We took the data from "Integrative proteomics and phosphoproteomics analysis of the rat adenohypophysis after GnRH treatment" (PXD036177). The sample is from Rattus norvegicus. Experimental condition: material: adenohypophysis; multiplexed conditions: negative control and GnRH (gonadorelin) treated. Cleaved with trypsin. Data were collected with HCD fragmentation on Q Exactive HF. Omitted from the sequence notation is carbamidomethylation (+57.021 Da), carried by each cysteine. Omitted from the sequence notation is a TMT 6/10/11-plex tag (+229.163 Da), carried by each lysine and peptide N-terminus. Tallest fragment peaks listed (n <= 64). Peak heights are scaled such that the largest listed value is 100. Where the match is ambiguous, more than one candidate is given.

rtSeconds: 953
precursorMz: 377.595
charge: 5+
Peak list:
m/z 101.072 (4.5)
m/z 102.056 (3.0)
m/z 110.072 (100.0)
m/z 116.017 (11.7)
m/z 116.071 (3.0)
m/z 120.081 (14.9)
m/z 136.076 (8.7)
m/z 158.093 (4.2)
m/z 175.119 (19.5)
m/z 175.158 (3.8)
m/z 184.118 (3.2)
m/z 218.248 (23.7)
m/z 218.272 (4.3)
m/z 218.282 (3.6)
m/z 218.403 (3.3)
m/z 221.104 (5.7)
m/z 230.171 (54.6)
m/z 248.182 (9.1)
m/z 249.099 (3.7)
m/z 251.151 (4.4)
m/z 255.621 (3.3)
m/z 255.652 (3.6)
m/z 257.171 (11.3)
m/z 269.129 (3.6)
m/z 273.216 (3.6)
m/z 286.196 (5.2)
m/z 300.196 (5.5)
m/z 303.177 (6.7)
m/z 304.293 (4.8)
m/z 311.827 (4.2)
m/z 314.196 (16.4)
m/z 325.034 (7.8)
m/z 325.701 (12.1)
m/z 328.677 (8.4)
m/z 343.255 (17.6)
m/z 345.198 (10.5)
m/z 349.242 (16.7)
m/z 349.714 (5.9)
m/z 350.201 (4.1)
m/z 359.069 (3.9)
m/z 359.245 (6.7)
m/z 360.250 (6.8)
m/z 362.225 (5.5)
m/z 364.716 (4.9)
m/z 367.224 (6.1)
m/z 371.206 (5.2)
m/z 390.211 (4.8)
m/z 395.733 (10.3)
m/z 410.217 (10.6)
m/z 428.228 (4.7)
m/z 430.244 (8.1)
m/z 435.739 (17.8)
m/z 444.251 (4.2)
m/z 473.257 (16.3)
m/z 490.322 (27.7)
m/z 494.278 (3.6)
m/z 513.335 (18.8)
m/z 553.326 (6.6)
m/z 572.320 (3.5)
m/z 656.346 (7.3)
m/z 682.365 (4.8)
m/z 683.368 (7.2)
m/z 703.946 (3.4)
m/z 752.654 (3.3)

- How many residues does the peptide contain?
  It contains 12 residues.

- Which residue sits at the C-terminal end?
  K (lysine).

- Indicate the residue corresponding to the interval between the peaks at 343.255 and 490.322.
  Spacing 147.067 -> phenylalanine (F), residue mass 147.068.

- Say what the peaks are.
  m/z 513.335: y2 +HK
m/z 257.171: y2^2
m/z 325.701: y3^2 +H
m/z 343.255: b1 +I
m/z 490.322: b2 +F
m/z 314.196: b3^2 +H
m/z 349.714: b4^2 +A
m/z 435.739: b6^2 +GD
m/z 359.245: y1-NH3
m/z 110.072: immonium H
m/z 120.081: immonium F
m/z 230.171: intact tag

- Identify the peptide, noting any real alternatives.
  IFHAGDCGM(+15.99)HHK
Conf.: firm, 99%
Alternative assignments: none found

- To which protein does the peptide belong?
  Alpha-1,6-mannosyl-glycoprotein 2-beta-N-acetylglucosaminyltransferase (Mgat2, Q09326), residues 367 to 378.

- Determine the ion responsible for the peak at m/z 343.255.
  m/z: 343.255 | Ion: b1 | Description: the first residue (I), charge 1+